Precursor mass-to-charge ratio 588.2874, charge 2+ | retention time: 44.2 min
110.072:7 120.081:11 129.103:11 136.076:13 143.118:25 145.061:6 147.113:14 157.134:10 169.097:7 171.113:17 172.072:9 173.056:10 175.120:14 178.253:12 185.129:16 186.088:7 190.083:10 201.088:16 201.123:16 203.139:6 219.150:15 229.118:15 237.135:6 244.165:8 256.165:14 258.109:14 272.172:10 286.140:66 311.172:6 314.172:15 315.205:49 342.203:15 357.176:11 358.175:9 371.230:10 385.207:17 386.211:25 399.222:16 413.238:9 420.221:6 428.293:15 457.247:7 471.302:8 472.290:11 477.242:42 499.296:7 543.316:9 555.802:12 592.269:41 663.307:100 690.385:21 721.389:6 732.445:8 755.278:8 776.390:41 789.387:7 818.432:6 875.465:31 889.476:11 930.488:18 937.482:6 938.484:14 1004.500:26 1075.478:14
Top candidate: DGQGQFDLPAK
Posterior probability: 99%
Molecular formula: C51H78N14O18 | Monoisotopic mass: 1174.5619 Da | Error: -1.4 ppm | Share of listed intensity explained: 19% | Order taken from the database: D1-G2, P9-A10
Fragment ions:
110.072 7 ?
120.081 11 imm F
129.103 11 y1-H2O
136.076 13 ?
143.118 25 ?
145.061 6 a2
147.113 14 y1
157.134 10 ?
169.097 7 ?
171.113 17 ?
172.072 9 ?
173.056 10 b2
175.120 14 ?
178.253 12 ?
185.129 16 ?
186.088 7 ?
190.083 10 ?
201.088 16 ?
201.123 16 y2-NH3
203.139 6 ?
219.150 15 ?
229.118 15 ?
237.135 6 ?
244.165 8 ?
256.165 14 ?
258.109 14 ?
272.172 10 ?
286.140 66 ?
311.172 6 ?
314.172 15 ?
315.205 49 y3
342.203 15 ?
357.176 11 ?
358.175 9 ?
371.230 10 ?
385.207 17 ?
386.211 25 ?
399.222 16 ?
413.238 9 ?
420.221 6 ?
428.293 15 y4
457.247 7 ?
471.302 8 ?
472.290 11 ?
477.242 42 ?
499.296 7 ?
543.316 9 y5
555.802 12 ?
592.269 41 ?
663.307 100 ?
690.385 21 y6
721.389 6 ?
732.445 8 ?
755.278 8 ?
776.390 41 ?
789.387 7 ?
818.432 6 y7
875.465 31 y8
889.476 11 ?
930.488 18 ?
937.482 6 ?
938.484 14 ?
1004.500 26 ?
1075.478 14 ?
Apparently also in the isolation window: AVDLLADGASSR (2+, m/z 587.81): 171.113 b2 | 175.120 y1 | 286.140 b3 | 399.222 b4 | 420.221 y4 | 477.242 y5 | 592.269 y6 | 663.307 y7 | 776.390 y8 | 889.476 y9 | 1004.500 y10

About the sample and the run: Source species: Moorella thermoacetica ATCC 39073. Proteins were cut into peptides with trypsin. The fragmentation method was HCD, and the measurements were made on Orbitrap Fusion Lumos.